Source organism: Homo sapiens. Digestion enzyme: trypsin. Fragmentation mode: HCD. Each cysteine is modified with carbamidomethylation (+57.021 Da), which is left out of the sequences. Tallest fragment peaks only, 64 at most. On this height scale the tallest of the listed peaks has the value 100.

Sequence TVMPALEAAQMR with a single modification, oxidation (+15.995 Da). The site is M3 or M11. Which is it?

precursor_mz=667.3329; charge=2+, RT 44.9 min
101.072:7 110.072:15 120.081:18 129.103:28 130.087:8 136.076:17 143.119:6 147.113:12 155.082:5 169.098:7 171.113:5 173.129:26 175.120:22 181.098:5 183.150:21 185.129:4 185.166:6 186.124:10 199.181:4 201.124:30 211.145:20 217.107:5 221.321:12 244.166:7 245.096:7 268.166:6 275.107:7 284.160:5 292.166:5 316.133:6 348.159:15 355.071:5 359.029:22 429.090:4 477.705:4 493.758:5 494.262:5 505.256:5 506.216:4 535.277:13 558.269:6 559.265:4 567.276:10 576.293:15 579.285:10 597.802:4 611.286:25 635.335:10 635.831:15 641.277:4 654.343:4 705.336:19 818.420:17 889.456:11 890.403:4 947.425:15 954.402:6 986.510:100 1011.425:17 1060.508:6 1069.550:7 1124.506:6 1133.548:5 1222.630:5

Take y6 at 705.336, y7 at 818.420 and y9 at 986.510: this evidence fits M3 and not M11. The modification sits at M3, so the peptide is TVM[Oxidation]PALEAAQMR.

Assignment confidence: confident, 99%
Ion assignments: 986.510 y9 | 201.124 b2 | 173.129 a2 | 175.120 y1 | 705.336 y6 | 818.420 y7 | 348.159 b3 | 576.293 y5 | 535.277 y10-CH4SO^2 | 889.456 y8 | 567.276 y10^2 | 635.335 parent-CH4SO^2 | 101.072 Q immonium | 1069.550 y10-CH4SO | 558.269 y10-H2O^2 | 316.133 internal M[Oxidation]PA | 1133.548 y10 | 284.160 b3-CH4SO | 505.256 y4 | 494.262 y9^2 iso1 | 493.758 y9^2 | 559.265 y5-NH3